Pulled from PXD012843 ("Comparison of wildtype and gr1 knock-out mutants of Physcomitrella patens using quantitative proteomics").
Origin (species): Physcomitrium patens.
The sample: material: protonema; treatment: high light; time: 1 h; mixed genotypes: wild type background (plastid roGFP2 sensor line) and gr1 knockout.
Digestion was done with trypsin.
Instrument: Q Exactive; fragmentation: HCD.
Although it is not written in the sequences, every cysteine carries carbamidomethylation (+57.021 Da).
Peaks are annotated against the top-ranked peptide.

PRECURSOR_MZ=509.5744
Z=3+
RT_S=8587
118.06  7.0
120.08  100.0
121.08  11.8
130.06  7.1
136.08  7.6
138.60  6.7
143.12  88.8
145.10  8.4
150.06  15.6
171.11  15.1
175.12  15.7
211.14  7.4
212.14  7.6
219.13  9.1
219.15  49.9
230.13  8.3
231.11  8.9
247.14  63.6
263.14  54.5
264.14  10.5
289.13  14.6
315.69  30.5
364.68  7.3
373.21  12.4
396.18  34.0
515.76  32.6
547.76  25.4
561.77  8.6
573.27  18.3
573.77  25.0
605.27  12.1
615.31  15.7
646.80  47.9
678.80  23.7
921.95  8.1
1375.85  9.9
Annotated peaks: imm F (120.08); a2 (143.12); b2 (171.11); y1 (175.12); y4 2+ (315.69); y5 2+ (373.21); y8-CH4SO 2+ (515.76); y8 2+ (547.76); y9-CH4SO 2+ (573.27); y9-CH4SO 2+ iso1 (573.77); y9 2+ (605.27); y10-CH4SO 2+ (646.80); y10 2+ (678.80)
Peptide call: GLFDSM[Oxidation]DDWLRR (confidence 99%)
Modified residues: oxidation on M6
Elemental formula: C66H99N19O21S
Theoretical neutral mass: 1525.6984 Da
Error: +2.0 ppm
Intensity explained: 54%
Protein's organism: Physcomitrium patens
Residues whose order the peaks leave open: G1-L2, S5-D7, W9-R11